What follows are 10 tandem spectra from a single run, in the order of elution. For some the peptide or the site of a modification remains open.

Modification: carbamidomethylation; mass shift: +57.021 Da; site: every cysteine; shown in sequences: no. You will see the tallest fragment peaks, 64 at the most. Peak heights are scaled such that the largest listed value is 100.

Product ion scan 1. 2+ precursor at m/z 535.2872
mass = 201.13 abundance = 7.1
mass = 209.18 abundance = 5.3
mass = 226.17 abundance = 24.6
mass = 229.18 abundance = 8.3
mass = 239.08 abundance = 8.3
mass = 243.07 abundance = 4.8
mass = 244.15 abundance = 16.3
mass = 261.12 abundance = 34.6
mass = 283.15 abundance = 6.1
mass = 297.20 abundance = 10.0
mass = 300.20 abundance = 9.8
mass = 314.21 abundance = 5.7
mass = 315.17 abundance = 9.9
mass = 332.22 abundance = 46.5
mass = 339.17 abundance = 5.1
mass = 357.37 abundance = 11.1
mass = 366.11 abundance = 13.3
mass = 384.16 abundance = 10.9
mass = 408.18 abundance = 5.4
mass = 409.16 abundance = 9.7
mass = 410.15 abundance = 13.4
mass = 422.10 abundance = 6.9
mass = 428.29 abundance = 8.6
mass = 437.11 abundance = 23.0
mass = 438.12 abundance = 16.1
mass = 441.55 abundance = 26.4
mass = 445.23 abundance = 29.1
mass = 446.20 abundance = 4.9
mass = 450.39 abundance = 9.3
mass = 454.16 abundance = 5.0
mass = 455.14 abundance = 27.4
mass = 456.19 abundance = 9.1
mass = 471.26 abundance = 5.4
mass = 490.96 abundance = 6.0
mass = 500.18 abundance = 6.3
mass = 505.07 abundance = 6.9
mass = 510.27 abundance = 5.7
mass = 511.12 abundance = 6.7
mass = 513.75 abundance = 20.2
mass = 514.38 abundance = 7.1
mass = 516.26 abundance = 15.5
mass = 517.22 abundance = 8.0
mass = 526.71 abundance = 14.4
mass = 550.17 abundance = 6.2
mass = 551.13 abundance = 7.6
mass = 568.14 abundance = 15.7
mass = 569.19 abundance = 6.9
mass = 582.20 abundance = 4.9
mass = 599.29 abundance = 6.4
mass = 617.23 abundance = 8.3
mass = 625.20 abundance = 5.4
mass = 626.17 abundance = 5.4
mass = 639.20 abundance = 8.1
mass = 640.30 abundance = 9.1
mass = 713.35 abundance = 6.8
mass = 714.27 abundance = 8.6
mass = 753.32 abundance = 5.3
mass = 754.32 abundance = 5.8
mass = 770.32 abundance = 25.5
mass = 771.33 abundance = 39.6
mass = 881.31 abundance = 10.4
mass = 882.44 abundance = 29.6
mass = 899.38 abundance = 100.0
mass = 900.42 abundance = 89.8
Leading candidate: AVEGNT[-18.0106]ALANK
Certainty: 90%
Molecular formula: C45H76N14O16
Theoretical neutral mass: 1068.5564 Da
Error: +3.2 ppm
Matched intensity: 36%
Order not fixed by the main ion series: A1-V2, N10-K11
Fragment assignments: [(899.38, "y9"), (332.22, "y3"), (261.12, "y2"), (445.23, "y4"), (770.32, "y8"), (516.26, "y5"), (357.37, "y7^2"), (300.20, "b3 or y6^2"), (450.39, "y9^2"), (713.35, "y7"), (599.29, "y6"), (314.21, "y3-H2O"), (471.26, "b5"), (625.20, "b7"), (753.32, "y8-NH3"), (339.17, "b4-H2O"), (454.16, "b5-NH3"), (446.20, "y4+i"), (582.20, "y6-NH3"), (243.07, "y2-H2O")]

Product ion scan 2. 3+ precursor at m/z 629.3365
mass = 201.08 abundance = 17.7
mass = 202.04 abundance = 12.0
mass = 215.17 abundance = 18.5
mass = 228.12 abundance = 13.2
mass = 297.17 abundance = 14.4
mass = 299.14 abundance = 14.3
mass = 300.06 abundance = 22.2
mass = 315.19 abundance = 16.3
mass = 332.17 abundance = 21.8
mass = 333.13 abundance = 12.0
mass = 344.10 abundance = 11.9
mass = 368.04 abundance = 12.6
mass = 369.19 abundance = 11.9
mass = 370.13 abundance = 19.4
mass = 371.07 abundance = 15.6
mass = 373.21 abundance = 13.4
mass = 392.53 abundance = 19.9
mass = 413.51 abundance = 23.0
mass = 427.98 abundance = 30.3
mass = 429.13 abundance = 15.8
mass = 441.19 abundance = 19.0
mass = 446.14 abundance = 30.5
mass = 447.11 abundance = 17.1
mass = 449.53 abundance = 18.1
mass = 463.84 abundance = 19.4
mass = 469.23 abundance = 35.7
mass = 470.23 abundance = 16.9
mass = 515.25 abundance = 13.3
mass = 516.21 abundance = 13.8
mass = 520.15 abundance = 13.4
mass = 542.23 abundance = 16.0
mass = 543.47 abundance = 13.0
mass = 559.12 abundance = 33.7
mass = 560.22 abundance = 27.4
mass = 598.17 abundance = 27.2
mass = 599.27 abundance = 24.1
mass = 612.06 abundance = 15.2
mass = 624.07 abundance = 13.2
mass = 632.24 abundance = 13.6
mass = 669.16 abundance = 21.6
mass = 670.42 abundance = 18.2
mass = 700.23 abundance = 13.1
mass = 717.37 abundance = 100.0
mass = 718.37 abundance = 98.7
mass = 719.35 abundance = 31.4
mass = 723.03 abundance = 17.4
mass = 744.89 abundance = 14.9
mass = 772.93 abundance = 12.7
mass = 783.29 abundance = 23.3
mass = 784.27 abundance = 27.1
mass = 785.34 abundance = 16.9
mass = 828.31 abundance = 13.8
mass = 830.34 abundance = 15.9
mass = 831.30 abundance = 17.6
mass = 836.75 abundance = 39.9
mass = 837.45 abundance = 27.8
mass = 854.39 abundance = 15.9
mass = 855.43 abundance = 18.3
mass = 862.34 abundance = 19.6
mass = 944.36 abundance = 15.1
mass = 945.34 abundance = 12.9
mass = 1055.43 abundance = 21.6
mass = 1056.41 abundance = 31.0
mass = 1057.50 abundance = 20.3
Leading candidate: KGLAVEANASNISALN[+0.9840]GQK
Certainty: 55%
Other candidates: KGLAVEANASNISALNGQ[+0.9840]K - 20%; KGLAVEAN[+0.9840]ASNISALNGQK - 15%
Fragment assignments under the best match: [(469.23, "b5"), (427.98, "b9^2"), (598.17, "b6"), (783.29, "b8"), (332.17, "y3"), (669.16, "b7"), (1055.43, "b11"), (370.13, "b4"), (831.30, "y8"), (542.23, "y5-H2O"), (854.39, "b9"), (299.14, "b3"), (700.23, "y7-H2O or y14-H2O^2")]

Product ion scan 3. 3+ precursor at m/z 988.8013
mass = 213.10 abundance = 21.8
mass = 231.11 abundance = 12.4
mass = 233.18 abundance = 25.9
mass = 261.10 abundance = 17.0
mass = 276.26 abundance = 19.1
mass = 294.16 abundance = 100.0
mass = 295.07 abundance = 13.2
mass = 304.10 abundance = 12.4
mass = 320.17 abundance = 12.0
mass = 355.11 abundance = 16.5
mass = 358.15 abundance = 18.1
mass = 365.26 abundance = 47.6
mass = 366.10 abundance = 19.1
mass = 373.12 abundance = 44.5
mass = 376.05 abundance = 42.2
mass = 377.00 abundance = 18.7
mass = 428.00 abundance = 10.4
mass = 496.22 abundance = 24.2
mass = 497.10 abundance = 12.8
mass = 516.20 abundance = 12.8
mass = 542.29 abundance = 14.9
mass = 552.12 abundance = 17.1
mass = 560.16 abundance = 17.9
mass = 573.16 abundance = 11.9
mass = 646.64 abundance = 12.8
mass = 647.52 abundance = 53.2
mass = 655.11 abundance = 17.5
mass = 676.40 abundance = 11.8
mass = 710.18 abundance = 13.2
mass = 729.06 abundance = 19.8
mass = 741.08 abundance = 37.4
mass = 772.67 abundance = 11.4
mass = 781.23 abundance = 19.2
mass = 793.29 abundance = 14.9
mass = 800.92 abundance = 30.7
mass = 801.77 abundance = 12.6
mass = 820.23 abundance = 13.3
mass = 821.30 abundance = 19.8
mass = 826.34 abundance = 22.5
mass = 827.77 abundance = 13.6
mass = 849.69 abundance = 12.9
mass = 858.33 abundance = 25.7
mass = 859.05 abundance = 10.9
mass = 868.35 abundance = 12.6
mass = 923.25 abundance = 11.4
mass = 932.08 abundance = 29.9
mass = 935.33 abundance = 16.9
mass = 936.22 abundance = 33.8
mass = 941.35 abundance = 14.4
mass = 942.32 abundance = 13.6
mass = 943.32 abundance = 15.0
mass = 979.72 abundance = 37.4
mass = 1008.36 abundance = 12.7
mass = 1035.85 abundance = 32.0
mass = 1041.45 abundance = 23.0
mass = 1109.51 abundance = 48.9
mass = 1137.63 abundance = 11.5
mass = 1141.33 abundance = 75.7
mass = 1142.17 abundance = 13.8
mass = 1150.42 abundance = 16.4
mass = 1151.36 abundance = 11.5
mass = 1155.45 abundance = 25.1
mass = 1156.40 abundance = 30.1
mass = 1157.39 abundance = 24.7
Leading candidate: ETYASMPEDERENAM[+15.9949]LIVSAHSLPEK picked at isotope +1
Certainty: 80%
Other candidates: ETYASM[+15.9949]PEDERENAMLIVSAHSLPEK picked at isotope +1 - 5%
Fragment assignments under the best match: [(1141.33, "y20^2"), (647.52, "y17^3"), (373.12, "y3"), (213.10, "b2-H2O"), (781.23, "y7"), (276.26, "y2"), (552.12, "b5"), (868.35, "y8"), (231.11, "b2"), (573.16, "y5")]

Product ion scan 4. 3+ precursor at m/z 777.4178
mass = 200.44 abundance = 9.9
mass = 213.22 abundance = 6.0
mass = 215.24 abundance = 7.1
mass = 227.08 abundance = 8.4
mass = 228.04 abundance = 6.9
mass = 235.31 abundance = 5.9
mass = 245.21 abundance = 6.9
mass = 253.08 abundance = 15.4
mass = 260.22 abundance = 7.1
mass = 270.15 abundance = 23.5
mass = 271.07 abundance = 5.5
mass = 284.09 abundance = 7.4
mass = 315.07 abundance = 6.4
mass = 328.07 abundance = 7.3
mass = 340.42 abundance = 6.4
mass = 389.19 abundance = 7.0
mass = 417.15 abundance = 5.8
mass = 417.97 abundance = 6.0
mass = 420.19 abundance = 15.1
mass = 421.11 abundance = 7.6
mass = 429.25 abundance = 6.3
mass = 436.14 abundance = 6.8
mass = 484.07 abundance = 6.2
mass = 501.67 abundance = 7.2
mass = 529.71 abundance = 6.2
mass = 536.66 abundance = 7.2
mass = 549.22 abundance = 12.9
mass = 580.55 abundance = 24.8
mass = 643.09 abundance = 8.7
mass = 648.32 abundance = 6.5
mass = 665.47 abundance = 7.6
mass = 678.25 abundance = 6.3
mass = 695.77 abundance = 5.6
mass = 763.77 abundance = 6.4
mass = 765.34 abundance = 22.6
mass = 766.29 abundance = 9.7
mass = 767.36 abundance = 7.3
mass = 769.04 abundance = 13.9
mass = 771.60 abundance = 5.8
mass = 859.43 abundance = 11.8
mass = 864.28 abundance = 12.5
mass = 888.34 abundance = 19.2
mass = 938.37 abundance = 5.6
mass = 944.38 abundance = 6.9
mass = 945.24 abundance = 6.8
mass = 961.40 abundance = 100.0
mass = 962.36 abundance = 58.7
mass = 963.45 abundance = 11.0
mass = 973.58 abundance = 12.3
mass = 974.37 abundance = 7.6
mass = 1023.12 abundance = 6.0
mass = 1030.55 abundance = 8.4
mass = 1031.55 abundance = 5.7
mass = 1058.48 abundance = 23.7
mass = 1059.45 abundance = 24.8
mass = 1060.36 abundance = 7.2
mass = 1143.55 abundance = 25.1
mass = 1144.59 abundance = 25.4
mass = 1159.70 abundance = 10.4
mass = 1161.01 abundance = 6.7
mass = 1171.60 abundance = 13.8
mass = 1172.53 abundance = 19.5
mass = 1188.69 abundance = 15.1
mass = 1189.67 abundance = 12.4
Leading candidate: IRFPETSGIGIK[+70.0419]PVSEEGTSR
Certainty: 90%
Molecular formula: C102H168N28O34
Theoretical neutral mass: 2329.2278 Da
Error: +1.6 ppm
Matched intensity: 49%
Order not fixed by the main ion series: I1-R2, P4-G8, G18-R21
Fragment assignments: [(961.40, "y9"), (962.36, "y9+i"), (580.55, "y10^2"), (1058.48, "b10"), (270.15, "b2"), (765.34, "y7"), (888.34, "b8"), (253.08, "b2-NH3"), (420.19, "y4"), (1171.60, "b11"), (549.22, "y5"), (864.28, "y8"), (1159.70, "y10"), (766.29, "y7+i"), (665.47, "y12^2"), (389.19, "a3"), (944.38, "y9-NH3"), (678.25, "y6"), (417.15, "b3")]

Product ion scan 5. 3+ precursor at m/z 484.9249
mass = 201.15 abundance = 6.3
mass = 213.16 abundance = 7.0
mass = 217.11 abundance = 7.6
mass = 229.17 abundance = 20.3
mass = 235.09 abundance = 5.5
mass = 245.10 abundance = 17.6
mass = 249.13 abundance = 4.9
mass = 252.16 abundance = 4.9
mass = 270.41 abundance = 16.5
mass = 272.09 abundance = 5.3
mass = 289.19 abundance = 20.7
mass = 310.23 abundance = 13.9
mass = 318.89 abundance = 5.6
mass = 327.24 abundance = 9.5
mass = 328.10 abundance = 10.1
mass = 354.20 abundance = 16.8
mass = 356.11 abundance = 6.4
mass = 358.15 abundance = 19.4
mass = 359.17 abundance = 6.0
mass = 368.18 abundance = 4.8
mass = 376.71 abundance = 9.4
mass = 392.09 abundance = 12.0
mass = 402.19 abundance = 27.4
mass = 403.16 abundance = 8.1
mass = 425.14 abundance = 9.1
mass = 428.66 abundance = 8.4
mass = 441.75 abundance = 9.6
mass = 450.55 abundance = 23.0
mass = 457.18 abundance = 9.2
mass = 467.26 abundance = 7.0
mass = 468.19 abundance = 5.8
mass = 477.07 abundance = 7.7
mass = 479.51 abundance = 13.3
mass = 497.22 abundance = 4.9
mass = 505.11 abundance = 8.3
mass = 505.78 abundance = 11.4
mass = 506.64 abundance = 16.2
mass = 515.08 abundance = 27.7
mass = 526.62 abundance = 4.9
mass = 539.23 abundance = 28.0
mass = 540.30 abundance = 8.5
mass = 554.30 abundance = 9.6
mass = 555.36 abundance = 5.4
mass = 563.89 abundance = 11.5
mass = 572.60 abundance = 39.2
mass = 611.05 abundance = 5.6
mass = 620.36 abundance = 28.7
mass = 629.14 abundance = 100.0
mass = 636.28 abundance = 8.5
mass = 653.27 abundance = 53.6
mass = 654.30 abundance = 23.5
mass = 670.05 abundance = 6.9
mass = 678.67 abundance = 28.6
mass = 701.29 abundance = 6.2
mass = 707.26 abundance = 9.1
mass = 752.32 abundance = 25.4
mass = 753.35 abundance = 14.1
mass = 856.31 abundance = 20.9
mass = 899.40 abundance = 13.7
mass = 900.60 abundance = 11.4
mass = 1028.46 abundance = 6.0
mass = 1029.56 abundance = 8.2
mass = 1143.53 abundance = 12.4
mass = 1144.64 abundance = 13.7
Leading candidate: PVLDEFVNHLNR
Certainty: 99%
Molecular formula: C65H101N19O19
Theoretical neutral mass: 1451.7521 Da
Error: +0.5 ppm
Matched intensity: 58%
Order not fixed by the main ion series: N11-R12
Fragment assignments: [(629.14, "y10^2"), (653.27, "y5"), (572.60, "y9^2"), (678.67, "y11^2"), (539.23, "y4"), (515.08, "y8^2"), (402.19, "y3"), (752.32, "y6"), (654.30, "y5+i"), (450.55, "y7^2"), (289.19, "y2"), (753.35, "y6+i"), (310.23, "b3"), (899.40, "y7"), (1143.53, "y9"), (505.78, "y8-H2O^2"), (554.30, "b5"), (327.24, "y5^2"), (376.71, "y6^2"), (425.14, "b4"), (636.28, "y5-NH3"), (540.30, "y4+i"), (403.16, "y3+i"), (701.29, "b6"), (1028.46, "y8"), (272.09, "y2-NH3")]

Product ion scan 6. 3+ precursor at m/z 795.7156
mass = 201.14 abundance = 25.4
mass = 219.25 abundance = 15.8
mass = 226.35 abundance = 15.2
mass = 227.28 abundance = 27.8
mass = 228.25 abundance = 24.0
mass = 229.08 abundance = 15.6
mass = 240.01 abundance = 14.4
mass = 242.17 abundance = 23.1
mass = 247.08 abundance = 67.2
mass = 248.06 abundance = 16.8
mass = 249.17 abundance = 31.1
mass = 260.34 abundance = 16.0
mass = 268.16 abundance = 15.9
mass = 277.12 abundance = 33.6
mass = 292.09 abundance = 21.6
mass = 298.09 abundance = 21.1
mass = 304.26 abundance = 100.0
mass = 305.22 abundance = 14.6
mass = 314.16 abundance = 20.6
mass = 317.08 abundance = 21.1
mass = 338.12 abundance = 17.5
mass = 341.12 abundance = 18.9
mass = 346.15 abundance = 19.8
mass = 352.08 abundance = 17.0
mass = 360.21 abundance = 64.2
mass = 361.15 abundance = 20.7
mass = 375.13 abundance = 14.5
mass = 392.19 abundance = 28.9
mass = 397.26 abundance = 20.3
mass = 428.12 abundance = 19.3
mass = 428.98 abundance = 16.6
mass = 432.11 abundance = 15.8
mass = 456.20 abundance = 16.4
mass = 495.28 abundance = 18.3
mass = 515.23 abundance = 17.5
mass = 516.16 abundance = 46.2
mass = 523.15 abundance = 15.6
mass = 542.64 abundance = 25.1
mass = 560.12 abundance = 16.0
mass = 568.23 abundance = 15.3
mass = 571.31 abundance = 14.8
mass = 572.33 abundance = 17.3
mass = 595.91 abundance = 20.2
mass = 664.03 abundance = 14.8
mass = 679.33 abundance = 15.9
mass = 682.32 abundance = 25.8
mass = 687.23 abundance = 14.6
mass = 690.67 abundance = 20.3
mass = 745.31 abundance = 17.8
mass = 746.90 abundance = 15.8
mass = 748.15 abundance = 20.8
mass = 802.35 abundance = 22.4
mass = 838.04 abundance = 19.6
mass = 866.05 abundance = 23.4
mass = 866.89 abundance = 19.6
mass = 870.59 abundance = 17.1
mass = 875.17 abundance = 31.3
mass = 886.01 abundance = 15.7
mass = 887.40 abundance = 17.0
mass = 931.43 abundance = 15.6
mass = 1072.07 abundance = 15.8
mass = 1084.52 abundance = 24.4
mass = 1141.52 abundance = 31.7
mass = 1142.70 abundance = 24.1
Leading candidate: MDLYLQQGMYGPLETKPDER picked at isotope +1
Certainty: 99%
Molecular formula: C104H162N26O34S2
Theoretical neutral mass: 2383.1188 Da
Matched intensity: 33%
Order not fixed by the main ion series: M1-D2, Q6-Y10, P12-E14, T15-K16, P17-D18, E19-R20
Fragment assignments: [(304.26, "y2"), (247.08, "b2"), (360.21, "b3"), (516.16, "y4"), (1141.52, "y10"), (875.17, "y15^2"), (1084.52, "y9"), (1142.70, "y10+i"), (361.15, "b3+i"), (745.31, "y6"), (746.90, "y13^2 or b13-H2O^2"), (523.15, "b4"), (931.43, "y16^2 or b8-H2O"), (571.31, "y10^2")]

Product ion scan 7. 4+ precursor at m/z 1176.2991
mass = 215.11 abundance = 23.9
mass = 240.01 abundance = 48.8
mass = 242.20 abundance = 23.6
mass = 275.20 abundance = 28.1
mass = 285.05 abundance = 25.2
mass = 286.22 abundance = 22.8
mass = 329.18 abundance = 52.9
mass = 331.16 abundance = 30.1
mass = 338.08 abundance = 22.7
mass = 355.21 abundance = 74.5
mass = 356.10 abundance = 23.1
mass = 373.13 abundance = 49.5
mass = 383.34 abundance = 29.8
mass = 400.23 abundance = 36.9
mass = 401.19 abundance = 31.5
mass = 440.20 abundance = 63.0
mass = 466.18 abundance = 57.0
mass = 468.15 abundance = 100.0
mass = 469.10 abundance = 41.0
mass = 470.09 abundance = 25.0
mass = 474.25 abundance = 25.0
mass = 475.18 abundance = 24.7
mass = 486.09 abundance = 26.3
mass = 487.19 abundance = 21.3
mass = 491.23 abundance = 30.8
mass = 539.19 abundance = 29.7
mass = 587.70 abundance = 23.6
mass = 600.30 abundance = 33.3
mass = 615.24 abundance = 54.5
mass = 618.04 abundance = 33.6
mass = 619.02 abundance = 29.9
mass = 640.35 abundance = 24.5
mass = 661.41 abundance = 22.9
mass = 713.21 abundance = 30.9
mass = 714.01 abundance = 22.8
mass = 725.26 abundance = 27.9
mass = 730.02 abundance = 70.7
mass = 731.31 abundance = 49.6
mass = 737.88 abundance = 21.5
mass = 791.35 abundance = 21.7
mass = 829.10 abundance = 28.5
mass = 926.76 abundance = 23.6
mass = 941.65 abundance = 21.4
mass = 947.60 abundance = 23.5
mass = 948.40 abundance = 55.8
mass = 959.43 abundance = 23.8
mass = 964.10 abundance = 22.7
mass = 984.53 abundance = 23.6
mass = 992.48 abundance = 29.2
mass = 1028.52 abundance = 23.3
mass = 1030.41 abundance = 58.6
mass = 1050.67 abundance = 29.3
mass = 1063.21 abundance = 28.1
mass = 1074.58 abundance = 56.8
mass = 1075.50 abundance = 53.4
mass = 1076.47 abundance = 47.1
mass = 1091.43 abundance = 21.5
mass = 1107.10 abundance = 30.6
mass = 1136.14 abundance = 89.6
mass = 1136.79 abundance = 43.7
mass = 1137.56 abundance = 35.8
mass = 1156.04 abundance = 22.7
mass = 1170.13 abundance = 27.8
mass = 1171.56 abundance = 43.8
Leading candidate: EQDIM[+15.9949]DVWFDSGSSHQAVLEERDDLVRPADLYLEGSDQYR picked at isotope +2
Certainty: 90%
Molecular formula: C202H303N55O73S
Theoretical neutral mass: 4699.1409 Da
Matched intensity: 22%
Order not fixed by the main ion series: E1-D3, M5-D10, G12-H15, A17-R22, D23-P28, A29-E34, G35-D37, Y39-R40
Fragment assignments: [(1136.14, "y30^3"), (466.18, "y3"), (615.24, "b5-H2O"), (373.13, "b3"), (1171.56, "precursor-H2O^4"), (1107.10, "y29^3"), (1063.21, "y18^2"), (725.26, "y6"), (486.09, "b4"), (984.53, "y25^3"), (338.08, "y2"), (1091.43, "b28^3"), (941.65, "y24^3")]

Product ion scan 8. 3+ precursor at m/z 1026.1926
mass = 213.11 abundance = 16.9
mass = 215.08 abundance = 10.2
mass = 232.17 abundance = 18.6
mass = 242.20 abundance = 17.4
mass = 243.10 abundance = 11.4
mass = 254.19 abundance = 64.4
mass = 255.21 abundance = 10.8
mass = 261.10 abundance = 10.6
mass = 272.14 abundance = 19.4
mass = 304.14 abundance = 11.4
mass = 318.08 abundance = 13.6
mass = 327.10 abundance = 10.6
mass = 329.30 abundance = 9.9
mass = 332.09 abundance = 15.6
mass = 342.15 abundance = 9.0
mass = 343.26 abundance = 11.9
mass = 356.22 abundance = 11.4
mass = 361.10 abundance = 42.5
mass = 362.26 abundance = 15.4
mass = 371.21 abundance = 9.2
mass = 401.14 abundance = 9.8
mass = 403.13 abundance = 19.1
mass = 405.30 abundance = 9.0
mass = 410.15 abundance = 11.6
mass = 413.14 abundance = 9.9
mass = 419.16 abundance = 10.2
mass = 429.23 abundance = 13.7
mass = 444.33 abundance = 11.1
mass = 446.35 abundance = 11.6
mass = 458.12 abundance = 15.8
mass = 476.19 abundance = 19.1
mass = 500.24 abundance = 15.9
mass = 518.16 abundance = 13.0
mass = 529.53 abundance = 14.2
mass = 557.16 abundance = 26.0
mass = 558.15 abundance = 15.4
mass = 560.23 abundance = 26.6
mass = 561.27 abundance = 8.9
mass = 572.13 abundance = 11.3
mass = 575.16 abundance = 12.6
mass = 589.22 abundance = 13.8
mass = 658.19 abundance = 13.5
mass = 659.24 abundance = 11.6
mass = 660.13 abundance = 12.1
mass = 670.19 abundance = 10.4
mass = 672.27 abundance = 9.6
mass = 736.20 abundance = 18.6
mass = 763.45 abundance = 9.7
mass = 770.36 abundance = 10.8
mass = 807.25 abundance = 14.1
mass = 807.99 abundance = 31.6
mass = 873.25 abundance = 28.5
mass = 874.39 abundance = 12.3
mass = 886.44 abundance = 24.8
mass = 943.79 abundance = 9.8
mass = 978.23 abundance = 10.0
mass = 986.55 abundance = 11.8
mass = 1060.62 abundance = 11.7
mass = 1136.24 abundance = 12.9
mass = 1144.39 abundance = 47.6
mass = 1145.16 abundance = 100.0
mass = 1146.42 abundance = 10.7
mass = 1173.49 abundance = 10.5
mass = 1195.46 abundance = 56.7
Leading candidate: GTIVGFLTPAYAN[+0.9840]GIAVSGYHLHFIDEGR
Certainty: 75%
Fragment assignments: [(1195.46, "y22^2"), (1144.39, "y21^2"), (361.10, "y3"), (873.25, "y7"), (886.44, "b9"), (272.14, "b3"), (476.19, "y4"), (736.20, "y6"), (232.17, "y2"), (458.12, "y4-H2O"), (589.22, "y5"), (575.16, "b6"), (874.39, "y7+i"), (986.55, "y8"), (1060.62, "y19^2"), (410.15, "b5-H2O"), (572.13, "y15^3 or y5-NH3"), (215.08, "y2-NH3"), (672.27, "y11^2"), (371.21, "b4")]

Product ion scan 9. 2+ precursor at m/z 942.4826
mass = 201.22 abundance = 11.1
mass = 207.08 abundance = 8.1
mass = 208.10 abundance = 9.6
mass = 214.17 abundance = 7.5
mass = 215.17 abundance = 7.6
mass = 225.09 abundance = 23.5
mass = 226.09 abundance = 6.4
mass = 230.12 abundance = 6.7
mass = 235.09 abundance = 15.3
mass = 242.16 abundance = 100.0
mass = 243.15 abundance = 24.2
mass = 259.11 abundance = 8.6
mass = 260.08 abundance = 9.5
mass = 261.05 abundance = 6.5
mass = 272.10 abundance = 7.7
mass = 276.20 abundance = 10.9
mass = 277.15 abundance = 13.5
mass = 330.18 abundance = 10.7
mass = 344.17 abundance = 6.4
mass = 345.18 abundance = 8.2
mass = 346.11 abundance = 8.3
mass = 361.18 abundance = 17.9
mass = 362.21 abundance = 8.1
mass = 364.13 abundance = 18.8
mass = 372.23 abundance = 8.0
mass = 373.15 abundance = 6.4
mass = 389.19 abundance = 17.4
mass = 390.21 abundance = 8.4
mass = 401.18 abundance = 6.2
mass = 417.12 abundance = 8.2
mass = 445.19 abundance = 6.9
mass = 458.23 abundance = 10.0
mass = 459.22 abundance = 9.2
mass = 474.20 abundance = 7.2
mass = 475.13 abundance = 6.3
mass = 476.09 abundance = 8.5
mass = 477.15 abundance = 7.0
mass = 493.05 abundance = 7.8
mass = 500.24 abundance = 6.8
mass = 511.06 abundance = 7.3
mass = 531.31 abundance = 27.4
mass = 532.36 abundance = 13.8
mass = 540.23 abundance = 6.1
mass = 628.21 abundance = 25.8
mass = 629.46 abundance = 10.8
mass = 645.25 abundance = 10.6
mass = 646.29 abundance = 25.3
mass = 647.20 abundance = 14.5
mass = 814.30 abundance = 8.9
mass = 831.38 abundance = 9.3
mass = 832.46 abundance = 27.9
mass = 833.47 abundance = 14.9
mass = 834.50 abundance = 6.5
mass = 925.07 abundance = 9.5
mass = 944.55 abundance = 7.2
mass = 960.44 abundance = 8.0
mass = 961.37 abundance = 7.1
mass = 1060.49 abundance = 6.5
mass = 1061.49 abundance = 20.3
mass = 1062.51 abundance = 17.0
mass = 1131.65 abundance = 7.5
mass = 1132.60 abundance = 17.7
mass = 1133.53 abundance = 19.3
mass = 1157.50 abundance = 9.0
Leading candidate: LQFSFEATQWN[+0.9840]GLTIK
Certainty: 95%
Molecular formula: C88H130N20O26
Theoretical neutral mass: 1882.9465 Da
Error: +2.2 ppm
Matched intensity: 46%
Order not fixed by the main ion series: L1-Q2, F5-E6, L13-T14, I15-K16
Fragment assignments: [(242.16, "b2"), (832.46, "y7"), (531.31, "y5"), (646.29, "y6"), (225.09, "b2-NH3"), (1061.49, "y9"), (361.18, "y3 or a3"), (1132.60, "y10"), (389.19, "b3"), (1062.51, "y9+i"), (833.47, "y7+i"), (458.23, "b4-H2O"), (260.08, "y2"), (476.09, "b4"), (960.44, "y8"), (372.23, "b3-NH3"), (214.17, "a2"), (474.20, "y4"), (344.17, "y3-NH3")]

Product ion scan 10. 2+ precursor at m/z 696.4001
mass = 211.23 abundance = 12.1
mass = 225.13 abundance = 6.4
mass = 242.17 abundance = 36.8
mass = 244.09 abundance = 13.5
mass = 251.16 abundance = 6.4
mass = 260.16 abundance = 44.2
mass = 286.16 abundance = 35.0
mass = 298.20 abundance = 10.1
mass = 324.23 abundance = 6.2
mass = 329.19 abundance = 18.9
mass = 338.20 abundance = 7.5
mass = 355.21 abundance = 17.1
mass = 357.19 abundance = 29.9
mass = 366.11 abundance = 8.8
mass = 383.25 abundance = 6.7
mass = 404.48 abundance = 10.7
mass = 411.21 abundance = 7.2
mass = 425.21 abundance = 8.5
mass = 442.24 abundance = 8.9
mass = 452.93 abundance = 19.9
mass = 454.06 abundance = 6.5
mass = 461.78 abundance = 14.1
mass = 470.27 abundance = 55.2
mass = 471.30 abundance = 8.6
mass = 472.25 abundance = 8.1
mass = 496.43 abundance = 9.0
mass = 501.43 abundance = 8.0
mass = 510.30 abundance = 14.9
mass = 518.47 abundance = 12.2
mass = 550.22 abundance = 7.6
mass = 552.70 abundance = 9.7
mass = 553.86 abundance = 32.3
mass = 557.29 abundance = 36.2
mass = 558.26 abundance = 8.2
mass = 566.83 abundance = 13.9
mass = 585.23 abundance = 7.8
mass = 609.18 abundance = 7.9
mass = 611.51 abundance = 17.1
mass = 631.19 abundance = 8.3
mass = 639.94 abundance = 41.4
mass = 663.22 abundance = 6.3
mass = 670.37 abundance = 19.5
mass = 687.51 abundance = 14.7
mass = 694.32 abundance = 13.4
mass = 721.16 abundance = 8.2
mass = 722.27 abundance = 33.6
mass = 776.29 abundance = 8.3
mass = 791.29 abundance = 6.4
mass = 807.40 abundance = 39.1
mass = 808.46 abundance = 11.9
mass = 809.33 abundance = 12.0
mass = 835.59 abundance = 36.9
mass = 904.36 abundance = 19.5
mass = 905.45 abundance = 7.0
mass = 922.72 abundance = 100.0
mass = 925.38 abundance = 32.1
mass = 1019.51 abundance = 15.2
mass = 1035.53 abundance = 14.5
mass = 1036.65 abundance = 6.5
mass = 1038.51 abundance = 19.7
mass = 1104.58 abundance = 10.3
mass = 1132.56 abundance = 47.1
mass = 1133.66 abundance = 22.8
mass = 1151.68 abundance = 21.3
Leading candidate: IGDALDHLSPLIK
Certainty: 99%
Molecular formula: C63H106N16O19
Theoretical neutral mass: 1390.7820 Da
Error: +2.6 ppm
Matched intensity: 69%
Order not fixed by the main ion series: S9-P10, I12-K13
Fragment assignments: [(922.72, "y8"), (470.27, "y4 or b5"), (1132.56, "b11"), (260.16, "y2"), (639.94, "y12^2"), (807.40, "y7"), (835.59, "b8"), (242.17, "y2-H2O"), (557.29, "y5"), (286.16, "b3"), (722.27, "b7"), (553.86, "y10^2"), (357.19, "b4"), (1133.66, "b11+i"), (904.36, "b9-H2O or y8-H2O"), (670.37, "y6"), (329.19, "a4"), (355.21, "y3-H2O"), (611.51, "y11^2"), (1019.51, "b10"), (687.51, "precursor-H2O^2"), (1035.53, "y9"), (461.78, "y8^2 or b9^2"), (518.47, "y9^2"), (808.46, "y7+i"), (404.48, "y7^2"), (442.24, "a5"), (558.26, "y5+i"), (585.23, "b6"), (1036.65, "y9+i")]

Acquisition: Derived from Bacillus subtilis subsp. subtilis NCIB 3610 = ATCC 6051 = DSM 10. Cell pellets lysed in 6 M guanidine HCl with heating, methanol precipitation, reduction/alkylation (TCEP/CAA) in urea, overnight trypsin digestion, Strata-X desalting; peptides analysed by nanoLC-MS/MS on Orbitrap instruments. Cleaved with trypsin. Fragmentation type: HCD. Fragment masses are of low resolution, good to about 0.5 m/z.